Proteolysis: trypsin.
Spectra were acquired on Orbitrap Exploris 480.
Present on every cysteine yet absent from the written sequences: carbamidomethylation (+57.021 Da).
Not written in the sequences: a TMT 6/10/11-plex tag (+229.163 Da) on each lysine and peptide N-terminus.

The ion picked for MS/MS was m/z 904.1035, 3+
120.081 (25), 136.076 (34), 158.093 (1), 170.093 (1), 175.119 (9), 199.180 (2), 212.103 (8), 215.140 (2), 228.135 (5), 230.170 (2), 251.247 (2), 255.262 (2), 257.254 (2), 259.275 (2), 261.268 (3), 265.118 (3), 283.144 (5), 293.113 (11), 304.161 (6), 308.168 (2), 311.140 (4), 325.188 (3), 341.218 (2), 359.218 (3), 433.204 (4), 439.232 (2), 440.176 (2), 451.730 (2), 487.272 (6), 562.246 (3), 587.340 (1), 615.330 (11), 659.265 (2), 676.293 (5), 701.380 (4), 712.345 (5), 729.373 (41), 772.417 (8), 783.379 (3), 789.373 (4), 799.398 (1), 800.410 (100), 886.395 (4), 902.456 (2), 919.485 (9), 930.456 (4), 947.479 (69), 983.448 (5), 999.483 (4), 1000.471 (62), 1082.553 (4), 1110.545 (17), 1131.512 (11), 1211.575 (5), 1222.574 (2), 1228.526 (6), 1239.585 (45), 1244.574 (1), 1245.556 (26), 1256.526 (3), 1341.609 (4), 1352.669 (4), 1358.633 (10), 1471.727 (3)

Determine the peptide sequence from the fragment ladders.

Neutral precursor mass: 2709.289 Da, from m/z 904.1035 at charge 3+.

y ladder from the C-terminus, baseline water + proton = 19.018:
y1 175.119: +156.101 = R
y2 304.161: +129.042 = possibly E
y3 433.204: +129.043 = E
y4 562.246: +129.042 = E
y5 676.293: +114.047 = N
y6 789.373: +113.080 = L/I
y8 1000.471: +211.098 = a gap that could be N + P
y9 1131.512: +131.041 = M
y10 1245.556: +114.044 = N
y11 1358.633: +113.077 = L/I
y12 1471.727: +113.094 = L/I
Gap from the last y ion to MH+: 1238.57 = unidentified residues

b-ion series, N-terminus onward, starting at 1.007 (a proton):
b2 487.272: +486.265 = a gap that could be A + W, or C(+57.02) + P, or E + Q, after taking off the terminal +229.16
b3 615.330: +128.058 = Q
b4 729.373: +114.043 = N
b5 800.410: +71.037 = A
b6 947.479: +147.069 = F
b7 1110.545: +163.066 = Y
b8 1239.585: +129.040 = E
b9 1352.669: +113.084 = L/I

What the steps support is {486.265}QNAFYELLNM{211.098}LNEE{129.042}R; they leave the rest open. L = Leu or Ile.

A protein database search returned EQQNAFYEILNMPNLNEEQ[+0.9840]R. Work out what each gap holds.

- [+229.1629]-EQ: calculated 486.264, observed 486.265
- PN: calculated 211.096, observed 211.098
- Q[+0.9840]: calculated 129.043, observed 129.042
The whole peptide comes to 2709.291 Da, against 2709.289 measured.

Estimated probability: 99%
Peak labels:
m/z 120.081: immonium F
m/z 136.076: immonium Y
m/z 158.093: y1-17
m/z 175.119: y1
m/z 212.103: PN internal
m/z 228.135: LN internal
m/z 230.170: tag ion
m/z 265.118: YE-28 internal
m/z 283.144: FY-28 internal
m/z 293.113: YE internal
m/z 304.161: y2
m/z 311.140: FY internal
m/z 325.188: PNL internal
m/z 341.218: ILN internal
m/z 433.204: y3
m/z 439.232: PNLN internal
m/z 487.272: b2
m/z 562.246: y4
m/z 587.340: a3
m/z 615.330: b3
m/z 659.265: y5-17
m/z 676.293: y5
m/z 701.380: a4
m/z 712.345: b4-17
m/z 729.373: b4
m/z 772.417: a5
m/z 783.379: b5-17
m/z 789.373: y6
m/z 800.410: b5
m/z 886.395: y7-17
m/z 919.485: a6
m/z 930.456: b6-17
m/z 947.479: b6
m/z 983.448: y8-17
m/z 1000.471: y8
m/z 1082.553: a7
m/z 1110.545: b7
m/z 1131.512: y9
m/z 1228.526: y10-17
m/z 1239.585: b8
m/z 1245.556: y10
m/z 1341.609: y11-17
m/z 1352.669: b9
m/z 1358.633: y11
m/z 1471.727: y12